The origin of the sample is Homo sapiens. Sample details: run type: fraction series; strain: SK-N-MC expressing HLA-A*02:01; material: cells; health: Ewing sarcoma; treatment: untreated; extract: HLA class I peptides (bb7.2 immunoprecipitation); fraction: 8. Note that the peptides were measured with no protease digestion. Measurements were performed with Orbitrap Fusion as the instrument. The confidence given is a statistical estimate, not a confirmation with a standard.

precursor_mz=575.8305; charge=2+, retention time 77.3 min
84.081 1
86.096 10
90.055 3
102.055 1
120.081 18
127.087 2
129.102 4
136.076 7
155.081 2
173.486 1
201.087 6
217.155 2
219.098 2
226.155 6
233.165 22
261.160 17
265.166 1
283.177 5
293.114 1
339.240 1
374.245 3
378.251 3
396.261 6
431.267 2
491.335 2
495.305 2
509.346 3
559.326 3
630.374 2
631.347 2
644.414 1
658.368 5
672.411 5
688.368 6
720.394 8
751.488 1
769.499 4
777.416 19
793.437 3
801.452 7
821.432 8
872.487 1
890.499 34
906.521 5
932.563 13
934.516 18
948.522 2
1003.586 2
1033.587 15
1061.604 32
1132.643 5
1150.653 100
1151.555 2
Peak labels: 90.06 y1 | 219.10 y2 | 720.39 y6 | 777.42 y7 | 890.50 y8 | 1003.59 y9 | 261.16 b2 | 374.25 b3 | 431.27 b4 | 769.50 b7 | 932.56 b8 | 1061.60 b9 | 201.09 y2-18 | 872.49 y8-18 | 751.49 b7-18 | 233.17 a2 | 1150.65 parent | 127.09 int GP-28 | 155.08 int GP | 226.16 int PK | 283.18 int GPK | 293.11 int YE | 339.24 int PKL | 396.26 int IGPK | 631.35 int PKLYE | 84.08 immonium K-17 | 86.10 immonium L/I | 102.06 immonium E | 120.08 immonium F | 136.08 immonium Y
Putative IDs:
1) FLIGPKLYEA (99%)
Formula: C57H87N11O14
Calculated monoisotopic mass: 1149.6434 Da
Mass error: +2.6 ppm
Explained intensity: 76%
Bond coverage: 7 of 9
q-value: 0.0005
Precursor neutral mass: 1149.646 Da
Order not fixed by the main ion series: P5-L7
Further peaks fit a co-eluting peptide: RLPQYYIVV (2+, m/z 575.84): 217.16 y2 | 495.31 b4 | 658.37 b5 | 821.43 b6 | 934.52 b7 | 1033.59 b8